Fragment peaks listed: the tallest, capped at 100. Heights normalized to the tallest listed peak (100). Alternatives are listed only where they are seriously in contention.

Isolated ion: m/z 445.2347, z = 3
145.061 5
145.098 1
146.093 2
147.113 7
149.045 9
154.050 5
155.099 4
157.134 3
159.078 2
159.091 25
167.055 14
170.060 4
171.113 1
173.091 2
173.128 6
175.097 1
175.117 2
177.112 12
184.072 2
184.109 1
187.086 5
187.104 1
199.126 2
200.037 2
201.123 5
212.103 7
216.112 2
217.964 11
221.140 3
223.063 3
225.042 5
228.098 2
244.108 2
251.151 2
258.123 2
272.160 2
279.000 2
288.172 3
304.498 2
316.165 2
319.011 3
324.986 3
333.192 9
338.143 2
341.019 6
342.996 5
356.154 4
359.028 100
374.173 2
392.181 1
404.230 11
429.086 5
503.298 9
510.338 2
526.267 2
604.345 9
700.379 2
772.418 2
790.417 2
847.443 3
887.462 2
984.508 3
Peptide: GSGTALGWTVAWK (high, 99%)
Chemical formula: C62H92N16O17
Share of listed intensity explained: 26%
Cleavages seen: 8 of 12
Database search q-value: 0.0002
Cleavage: one end was not made by the enzyme
Order not shown by the fragments: G1-S2, G3-L6
Marked peaks: {"159.091": "imm(W)", "404.230": "y3", "503.298": "y4", "604.345": "y5", "333.192": "y2", "147.113": "y1", "145.061": "b2", "356.154": "b5-H2O", "847.443": "y7", "272.160": "internal-TVA", "316.165": "y2-NH3", "184.072": "b3-H2O", "526.267": "b7-H2O", "772.418": "y6-H2O", "790.417": "y6"}

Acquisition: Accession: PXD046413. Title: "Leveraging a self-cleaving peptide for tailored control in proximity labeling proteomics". This sample is of Homo sapiens origin. Sample conditions: material: cells; extract: streptavidin pull-down of biotinylated proteins. Cleaved with trypsin. Spectra were acquired on Q Exactive HF. Multiply charged fragments may be listed at their singly charged m/z, since the data were charge-deconvoluted.